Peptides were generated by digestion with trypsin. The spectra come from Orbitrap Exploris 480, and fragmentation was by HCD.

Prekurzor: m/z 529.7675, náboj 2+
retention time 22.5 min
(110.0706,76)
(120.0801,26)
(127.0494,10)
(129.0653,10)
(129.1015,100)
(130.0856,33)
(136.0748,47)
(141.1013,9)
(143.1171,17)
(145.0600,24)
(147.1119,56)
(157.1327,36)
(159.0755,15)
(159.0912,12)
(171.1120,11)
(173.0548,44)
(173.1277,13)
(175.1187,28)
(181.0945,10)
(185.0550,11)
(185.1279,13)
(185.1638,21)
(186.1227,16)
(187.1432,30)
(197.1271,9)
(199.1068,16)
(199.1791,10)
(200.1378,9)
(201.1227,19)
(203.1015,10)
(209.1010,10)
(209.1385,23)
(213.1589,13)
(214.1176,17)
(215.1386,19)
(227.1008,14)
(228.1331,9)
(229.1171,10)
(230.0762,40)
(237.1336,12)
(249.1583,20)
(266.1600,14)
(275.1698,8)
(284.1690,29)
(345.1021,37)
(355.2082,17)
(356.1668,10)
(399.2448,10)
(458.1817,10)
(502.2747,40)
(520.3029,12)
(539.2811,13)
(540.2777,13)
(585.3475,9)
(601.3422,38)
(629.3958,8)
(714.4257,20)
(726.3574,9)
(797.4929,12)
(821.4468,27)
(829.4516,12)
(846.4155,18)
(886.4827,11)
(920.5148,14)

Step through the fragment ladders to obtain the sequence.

Neutral mass 1057.520 Da (precursor m/z 529.7675, 2+).

y ladder, read from the C-terminal end, beginning with water plus a proton (19.018):
y1 147.1119: +128.0941 = K
y2 284.1690: +137.0571 = H
y3 355.2082: +71.0392 = A
y4 502.2747: +147.0665 = F
y5 601.3422: +99.0675 = V
y6 714.4257: +113.0835 = L/I
y7 829.4516: +115.0259 = D
Interval from the last y ion to the full peptide (MH+): 229.08 = perhaps D + N (order unknown)

The b ladder begins at 1.007 (a proton) and is read from the N-terminus:
b2 173.0548: +172.0475 = perhaps D + G (order unknown)
b3 230.0762: +57.0214 = G
b4 345.1021: +115.0259 = D
b5 458.1817: +113.0796 = L/I

These singly charged ions give only part of the sequence: {172.0475}GDLVFAHK. L is written for L/I.

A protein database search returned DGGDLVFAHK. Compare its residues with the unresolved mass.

The gap of 172.0475 is DG, calculated 172.048.
Whole peptide: calculated 1057.519 Da, measured 1057.520.

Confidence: firm, 99%
Fragment annotation: imm H = 110.0706, imm F = 120.0801, y1-H2O = 129.1015, y1-NH3 = 130.0856, a2 = 145.0600, y1 = 147.1119, b2 = 173.0548, b3 = 230.0762, y2-H2O = 266.1600, y2 = 284.1690, b4 = 345.1021, y3 = 355.2082, internal FAH = 356.1668, b5 = 458.1817, y4 = 502.2747, y5 = 601.3422, y6 = 714.4257, y7 = 829.4516